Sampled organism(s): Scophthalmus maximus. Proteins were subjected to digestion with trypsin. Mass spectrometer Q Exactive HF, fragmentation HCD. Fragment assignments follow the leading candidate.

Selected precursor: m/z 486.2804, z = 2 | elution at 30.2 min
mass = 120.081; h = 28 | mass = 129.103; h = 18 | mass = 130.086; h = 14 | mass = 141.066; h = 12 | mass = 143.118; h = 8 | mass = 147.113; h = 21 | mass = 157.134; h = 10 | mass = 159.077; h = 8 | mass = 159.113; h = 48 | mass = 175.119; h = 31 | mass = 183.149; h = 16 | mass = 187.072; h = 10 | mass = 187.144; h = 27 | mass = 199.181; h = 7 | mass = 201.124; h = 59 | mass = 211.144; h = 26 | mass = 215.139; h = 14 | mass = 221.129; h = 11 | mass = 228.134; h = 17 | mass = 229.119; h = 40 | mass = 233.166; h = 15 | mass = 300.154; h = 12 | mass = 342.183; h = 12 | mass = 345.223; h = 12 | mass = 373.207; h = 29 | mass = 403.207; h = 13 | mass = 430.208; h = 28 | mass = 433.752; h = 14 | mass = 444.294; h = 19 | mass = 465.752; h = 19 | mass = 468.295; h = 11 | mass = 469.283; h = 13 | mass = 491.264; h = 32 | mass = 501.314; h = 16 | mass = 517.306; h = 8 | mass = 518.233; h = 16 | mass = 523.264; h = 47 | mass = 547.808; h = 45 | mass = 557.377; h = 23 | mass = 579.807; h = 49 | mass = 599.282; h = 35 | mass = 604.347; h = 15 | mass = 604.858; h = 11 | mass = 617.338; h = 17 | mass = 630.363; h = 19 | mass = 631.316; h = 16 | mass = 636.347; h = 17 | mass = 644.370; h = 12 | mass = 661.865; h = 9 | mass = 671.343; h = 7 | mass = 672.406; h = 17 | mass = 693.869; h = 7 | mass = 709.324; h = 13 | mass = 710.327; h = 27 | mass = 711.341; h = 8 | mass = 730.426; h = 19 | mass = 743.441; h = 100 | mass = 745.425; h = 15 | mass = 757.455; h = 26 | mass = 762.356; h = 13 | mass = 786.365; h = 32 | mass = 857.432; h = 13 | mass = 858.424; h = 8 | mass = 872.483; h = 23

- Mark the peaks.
  175.119 [y1+] | 201.124 [a2+] | 229.119 [b2+] | 300.154 [b3+] | 345.223 [y3+] | 444.294 [y4+] | 557.377 [y5+] | 672.406 [y6+] | 743.441 [y7+] | 872.483 [y8+]

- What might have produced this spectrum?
  VEADIVGLR
Posterior probability: 99%

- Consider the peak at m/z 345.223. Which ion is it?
  You are looking at y3+ at m/z 345.223, which corresponds to the last 3 residues (GLR), charge 1+.